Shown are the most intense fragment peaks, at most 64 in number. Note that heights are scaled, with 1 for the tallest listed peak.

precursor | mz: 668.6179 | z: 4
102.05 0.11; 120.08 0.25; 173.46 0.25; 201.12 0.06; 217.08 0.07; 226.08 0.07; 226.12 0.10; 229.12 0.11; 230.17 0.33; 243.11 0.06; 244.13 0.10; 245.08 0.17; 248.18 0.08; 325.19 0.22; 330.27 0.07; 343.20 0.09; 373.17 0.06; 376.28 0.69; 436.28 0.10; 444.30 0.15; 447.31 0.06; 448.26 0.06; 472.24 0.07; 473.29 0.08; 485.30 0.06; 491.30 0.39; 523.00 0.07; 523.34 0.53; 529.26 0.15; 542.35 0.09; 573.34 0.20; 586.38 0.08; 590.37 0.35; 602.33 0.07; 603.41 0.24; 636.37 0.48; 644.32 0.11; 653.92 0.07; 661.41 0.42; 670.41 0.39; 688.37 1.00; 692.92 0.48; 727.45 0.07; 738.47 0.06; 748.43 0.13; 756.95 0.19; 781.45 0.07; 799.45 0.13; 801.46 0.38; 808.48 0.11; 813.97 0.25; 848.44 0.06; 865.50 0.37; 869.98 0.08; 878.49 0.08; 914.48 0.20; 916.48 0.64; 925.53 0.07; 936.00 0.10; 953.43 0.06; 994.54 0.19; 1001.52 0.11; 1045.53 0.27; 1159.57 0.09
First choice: (tmt)-TIEDLDENQLK(tmt)DEFFK(tmt)
Estimated probability: 0.99
Alternative assignments: none
PTMs: a TMT 6/10/11-plex tag on the N-terminus, a TMT 6/10/11-plex tag on K11 and a TMT 6/10/11-plex tag on K16
Elemental formula: C112[13C]12H194N23[15N]3O38
Error: +2.4 ppm
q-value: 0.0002
Source protein: Damage-control phosphatase ARMT1 (ARMT1, Q9H993)
Protein positions: 168-183
Taxon: Homo sapiens
Order not fixed by the main ion series: T1-I2
Peaks accounted for:
* 376.28 = y1
* 523.34 = y2
* 670.41 = y3
* 799.45 = y4
* 914.48 = y5
* 636.37 = y6(2+)
* 692.92 = y7(2+)
* 756.95 = y8(2+)
* 813.97 = y9(2+)
* 878.49 = y10(2+)
* 936.00 = y11(2+)
* 444.30 = b2
* 573.34 = b3
* 688.37 = b4
* 801.46 = b5
* 916.48 = b6
* 1045.53 = b7
* 1159.57 = b8
* 1001.52 = b13(2+)
* 781.45 = y4-18
* 748.43 = y8-17(2+)
* 869.98 = y10-17(2+)
* 201.12 = internal DL-28
* 217.08 = internal ED-28
* 229.12 = internal DL
* 243.11 = internal NQ
* 245.08 = internal ED
* 473.29 = internal K(tmt)D
* 586.38 = internal LK(tmt)D
* 602.33 = internal K(tmt)DE
* 102.05 = Imm-E
* 120.08 = Imm-F
* 230.17 = whole tag

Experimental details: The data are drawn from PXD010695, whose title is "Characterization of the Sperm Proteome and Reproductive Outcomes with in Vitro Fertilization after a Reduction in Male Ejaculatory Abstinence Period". The sample was taken from Homo sapiens. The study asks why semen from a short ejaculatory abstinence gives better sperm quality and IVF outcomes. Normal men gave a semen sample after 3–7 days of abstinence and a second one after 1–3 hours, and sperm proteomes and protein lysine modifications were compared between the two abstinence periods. Conditions of this sample: material: sperm from semen; clinical group: normal. Protein cleavage by trypsin. Instrument and fragmentation method: Orbitrap Fusion, HCD.